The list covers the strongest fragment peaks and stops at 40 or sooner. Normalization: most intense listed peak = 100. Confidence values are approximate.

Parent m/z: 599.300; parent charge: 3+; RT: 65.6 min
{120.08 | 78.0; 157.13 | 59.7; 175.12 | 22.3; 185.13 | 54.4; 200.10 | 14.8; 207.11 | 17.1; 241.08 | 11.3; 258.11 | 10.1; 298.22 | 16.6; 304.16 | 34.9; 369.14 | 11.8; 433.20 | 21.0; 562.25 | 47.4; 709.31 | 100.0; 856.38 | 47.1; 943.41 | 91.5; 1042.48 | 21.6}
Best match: ALLAQEQVSFFEEER, very high, 99%
Modifications: none; Calculated monoisotopic mass: 1794.8788 Da; Bonds covered: 10 of 14; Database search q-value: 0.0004; Source protein: Citron Rho-interacting kinase (CIT, O14578); Protein positions: 132-146; Order taken from the database: A1-L2, A4-Q7
Annotated peaks:
{120.08 | 78.0 (imm. F); 157.13 | 59.7 (a2); 175.12 | 22.3 (y1); 185.13 | 54.4 (b2); 200.10 | 14.8 (internal-AQ); 207.11 | 17.1 (?); 241.08 | 11.3 (?); 258.11 | 10.1 (internal-QE); 298.22 | 16.6 (b3); 304.16 | 34.9 (y2); 369.14 | 11.8 (?); 433.20 | 21.0 (y3); 562.25 | 47.4 (y4); 709.31 | 100.0 (y5); 856.38 | 47.1 (y6); 943.41 | 91.5 (y7); 1042.48 | 21.6 (y8)}

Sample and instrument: The sample originates from Homo sapiens. Conditions of this sample: strain: SK-N-AS; material: cell lysate; treatment: anti-V5 immunoprecipitation; time: 24 h after transfection; extract: V5 immunoprecipitate eluate; method: nanoLC C18, positive mode, DDA, Q Exactive. Digested with trypsin.